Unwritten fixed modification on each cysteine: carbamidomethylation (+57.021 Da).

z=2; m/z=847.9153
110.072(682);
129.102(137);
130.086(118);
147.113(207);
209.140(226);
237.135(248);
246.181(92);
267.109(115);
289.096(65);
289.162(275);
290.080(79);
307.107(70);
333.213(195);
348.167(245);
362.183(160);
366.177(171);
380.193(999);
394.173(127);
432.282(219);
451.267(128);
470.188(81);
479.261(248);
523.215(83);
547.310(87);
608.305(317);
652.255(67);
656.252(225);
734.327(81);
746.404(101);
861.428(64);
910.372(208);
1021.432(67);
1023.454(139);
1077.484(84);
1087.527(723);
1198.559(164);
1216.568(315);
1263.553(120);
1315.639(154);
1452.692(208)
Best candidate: LEHVEPEDQADVSVK (confident, 99%)
Mods: none | Calculated mass: 1693.8159 Da | Precursor mass error: +0.1 ppm | Intensity explained: 84% | From protein: H/ACA ribonucleoprotein complex subunit 2-like protein (LOC118270702, A0A2H1VAY1) | Protein positions: 6-20 | Neutral mass: 1693.816 Da | Residues whose order the peaks leave open: L1-E2, P6-E7
Annotation:
110.072(682) "immonium H";
129.102(137) "y1-H2O";
130.086(118) "y1-NH3";
147.113(207) "y1";
209.140(226) "internal-HV-CO";
237.135(248) "internal-HV";
246.181(92) "y2";
267.109(115) "internal-EH";
289.096(65) "?";
289.162(275) "?";
290.080(79) "?";
307.107(70) "?";
333.213(195) "y3";
348.167(245) "internal-EHV-H2O";
362.183(160) "b3-H2O";
366.177(171) "internal-EHV";
380.193(999) "b3";
394.173(127) "?";
432.282(219) "y4";
451.267(128) "a4";
470.188(81) "internal-PEDQ";
479.261(248) "b4";
523.215(83) "?";
547.310(87) "y5";
608.305(317) "b5";
652.255(67) "?";
656.252(225) "internal-PEDQAD";
734.327(81) "?";
746.404(101) "y7";
861.428(64) "y8";
910.372(208) "?";
1021.432(67) "?";
1023.454(139) "?";
1077.484(84) "b9";
1087.527(723) "y10";
1198.559(164) "y11-H2O";
1216.568(315) "y11";
1263.553(120) "b11";
1315.639(154) "y12";
1452.692(208) "y13"

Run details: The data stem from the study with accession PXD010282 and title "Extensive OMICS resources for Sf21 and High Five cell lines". The study's record names Spodoptera frugiperda and Trichoplusia ni. Sample details: strain: Sf21; material: cells; extract: tryptic peptides, high pH reversed-phase prefractionated; method: MaxQuant Andromeda peak list, HCD FTMS. The enzyme used for digestion was trypsin. Processing: isotope clusters collapsed and converted to charge 1; other peaks left as measured.